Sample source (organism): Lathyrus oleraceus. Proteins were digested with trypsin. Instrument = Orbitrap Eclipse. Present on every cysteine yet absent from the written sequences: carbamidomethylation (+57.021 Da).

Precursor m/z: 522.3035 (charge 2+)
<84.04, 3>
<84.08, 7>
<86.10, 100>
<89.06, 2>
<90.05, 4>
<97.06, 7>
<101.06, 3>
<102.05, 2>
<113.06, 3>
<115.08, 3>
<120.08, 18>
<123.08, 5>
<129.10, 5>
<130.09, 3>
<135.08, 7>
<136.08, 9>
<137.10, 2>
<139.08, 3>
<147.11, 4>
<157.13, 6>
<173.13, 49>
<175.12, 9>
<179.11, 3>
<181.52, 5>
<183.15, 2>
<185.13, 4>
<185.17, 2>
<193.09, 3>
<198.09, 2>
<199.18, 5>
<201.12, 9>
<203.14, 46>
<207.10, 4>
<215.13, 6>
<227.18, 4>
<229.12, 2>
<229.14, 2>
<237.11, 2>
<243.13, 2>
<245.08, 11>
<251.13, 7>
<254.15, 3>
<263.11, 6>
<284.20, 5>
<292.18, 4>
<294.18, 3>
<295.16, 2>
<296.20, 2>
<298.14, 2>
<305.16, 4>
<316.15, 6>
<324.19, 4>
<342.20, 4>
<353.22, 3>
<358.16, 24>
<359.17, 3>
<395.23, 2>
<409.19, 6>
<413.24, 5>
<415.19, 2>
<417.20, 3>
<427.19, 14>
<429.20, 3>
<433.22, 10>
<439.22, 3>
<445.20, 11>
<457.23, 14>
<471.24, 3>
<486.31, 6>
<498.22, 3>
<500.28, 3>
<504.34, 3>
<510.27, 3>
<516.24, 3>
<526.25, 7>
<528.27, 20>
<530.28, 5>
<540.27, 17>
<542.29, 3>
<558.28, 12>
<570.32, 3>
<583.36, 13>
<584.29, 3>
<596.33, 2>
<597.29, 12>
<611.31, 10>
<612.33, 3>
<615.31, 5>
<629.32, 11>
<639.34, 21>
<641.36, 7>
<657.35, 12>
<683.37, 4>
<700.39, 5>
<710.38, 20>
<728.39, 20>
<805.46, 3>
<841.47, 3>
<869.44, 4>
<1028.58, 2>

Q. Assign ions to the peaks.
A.
- y1 +A, 90.05
- y2 +L, 203.14
- b2 +SI, 201.12
- b3 +D, 316.15
- b4 +E, 445.20
- b5 +L, 558.28
- b6 +V, 657.35
- b7 +A, 728.39
- b8 +I, 841.47
- y2-H2O, 185.13
- b3-H2O, 298.14
- b4-H2O, 427.19
- b5-H2O, 540.27
- b6-H2O, 639.34
- b7-H2O, 710.38
- a2, 173.13
- a4, 417.20
- a5, 530.28
- a7, 700.39
- internal IL-CO, 199.18
- internal IL, 227.18
- internal ID, 229.12
- internal EL, 243.13
- internal DE, 245.08
- internal LVA, 284.20
- internal ELV-H2O, 324.19
- internal ELV, 342.20
- internal IDE, 358.16
- internal ELVA, 413.24
- internal DELV, 457.23
- imm E-H2O, 84.04
- imm L/I, 86.10
- imm E, 102.05

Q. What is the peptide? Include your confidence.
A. SIDELVAILA
Match probability: 99%
Alternatives: n/a